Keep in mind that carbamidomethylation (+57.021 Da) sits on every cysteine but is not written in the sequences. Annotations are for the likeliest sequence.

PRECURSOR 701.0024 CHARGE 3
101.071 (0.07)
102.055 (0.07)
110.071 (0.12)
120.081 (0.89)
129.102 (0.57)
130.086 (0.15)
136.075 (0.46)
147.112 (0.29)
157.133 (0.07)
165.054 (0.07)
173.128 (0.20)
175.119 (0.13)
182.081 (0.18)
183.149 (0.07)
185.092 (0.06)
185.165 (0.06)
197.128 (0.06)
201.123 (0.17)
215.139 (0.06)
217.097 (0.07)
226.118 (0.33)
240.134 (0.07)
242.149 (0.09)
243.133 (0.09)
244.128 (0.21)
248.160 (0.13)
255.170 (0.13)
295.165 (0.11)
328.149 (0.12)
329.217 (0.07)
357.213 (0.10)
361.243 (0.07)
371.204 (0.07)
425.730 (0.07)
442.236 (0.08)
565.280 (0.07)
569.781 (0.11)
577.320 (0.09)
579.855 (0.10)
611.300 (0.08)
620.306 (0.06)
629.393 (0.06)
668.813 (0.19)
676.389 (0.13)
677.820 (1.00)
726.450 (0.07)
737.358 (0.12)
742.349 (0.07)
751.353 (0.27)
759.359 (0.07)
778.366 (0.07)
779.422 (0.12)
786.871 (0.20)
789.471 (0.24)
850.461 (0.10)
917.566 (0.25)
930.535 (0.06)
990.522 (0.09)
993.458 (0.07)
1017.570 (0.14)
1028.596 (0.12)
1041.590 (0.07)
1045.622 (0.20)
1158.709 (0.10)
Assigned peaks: 182.081 y1; 295.165 y2; 371.204 b3; 565.280 b5; 779.422 b7; 850.461 b8; 425.730 b8++; 569.781 b11++; 620.306 b12++; 677.820 b13++; 751.353 b14++; 786.871 b15++; 120.081 b2-NH3++; 611.300 b12-H2O++; 668.813 b13-H2O++; 742.349 b14-H2O++; 778.366 b15-NH3++; 173.128 int SL-CO; 197.128 int TL-H2O; 201.123 int SL; 215.139 int TL; 110.071 H immonium; 136.075 Y immonium
Peptide: RVDGHTLASSNTDFAFSLY (confidence 99%)
Modified residues: none
Calculated monoisotopic mass: 2099.9912 Da
Error: -2.8 ppm
Cleavages seen: 11 of 18
Precursor neutral mass: 2099.985 Da
Order taken from the database: R1-D3, G4-H5, T6-L7, S9-N11, F16-S17

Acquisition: The protein sample was treated with trypsin for digestion. Measured on Q Exactive HF-X.